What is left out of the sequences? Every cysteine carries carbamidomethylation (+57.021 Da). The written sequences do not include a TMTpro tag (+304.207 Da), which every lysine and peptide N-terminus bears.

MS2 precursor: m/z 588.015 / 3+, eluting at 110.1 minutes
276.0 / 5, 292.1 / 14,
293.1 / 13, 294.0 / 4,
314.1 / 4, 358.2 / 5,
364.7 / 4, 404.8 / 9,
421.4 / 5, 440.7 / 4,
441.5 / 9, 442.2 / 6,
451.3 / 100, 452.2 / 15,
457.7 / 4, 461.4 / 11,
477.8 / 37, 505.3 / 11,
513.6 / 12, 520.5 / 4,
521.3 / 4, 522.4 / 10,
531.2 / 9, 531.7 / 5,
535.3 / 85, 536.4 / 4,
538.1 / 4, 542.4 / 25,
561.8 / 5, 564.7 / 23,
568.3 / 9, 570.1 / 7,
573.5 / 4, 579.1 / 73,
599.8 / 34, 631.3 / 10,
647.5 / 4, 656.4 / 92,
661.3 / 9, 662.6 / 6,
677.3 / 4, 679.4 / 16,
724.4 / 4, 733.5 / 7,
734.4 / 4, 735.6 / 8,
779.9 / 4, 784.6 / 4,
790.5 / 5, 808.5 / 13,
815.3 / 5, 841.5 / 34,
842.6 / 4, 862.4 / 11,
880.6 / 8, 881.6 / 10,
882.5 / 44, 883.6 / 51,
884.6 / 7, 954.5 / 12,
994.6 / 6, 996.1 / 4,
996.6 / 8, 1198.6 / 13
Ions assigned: y1 +K 451.3 | y3 +DL 679.4 | y4 +E 808.5 | y4 2+ 404.8 | y5 2+ +I 461.4 | b2 +YY 631.3 | b4 +PL 841.5 | b4 2+ 421.4 | b5 +I 954.5 | b5 2+ 477.8 | b6 2+ +E 542.4 | b7 +D 1198.6 | b7 2+ 599.8 | b8 2+ +L 656.4 | y3-H2O 661.3 | y4-H2O 790.5 | y1 isotope 452.2 | b4 isotope 842.6
Peptide: YYPLIEDLK, 0.99
Elemental formula: C72[13C]14H134N12[15N]4O22
Bonds covered: 6 of 8
Species: Mus musculus
Measured neutral mass: 1761.023 Da

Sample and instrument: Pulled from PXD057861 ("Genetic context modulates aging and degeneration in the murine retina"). The biological material was derived from Mus musculus. Conditions of this sample: material: retina; mixed conditions: nine mouse strains at 4, 12 and 18 months, both sexes, plus pooled carrier channel. The proteins underwent trypsin digestion. How were the spectra acquired? On Orbitrap Eclipse, using CID. Fragment m/z values are accurate only to about 0.5.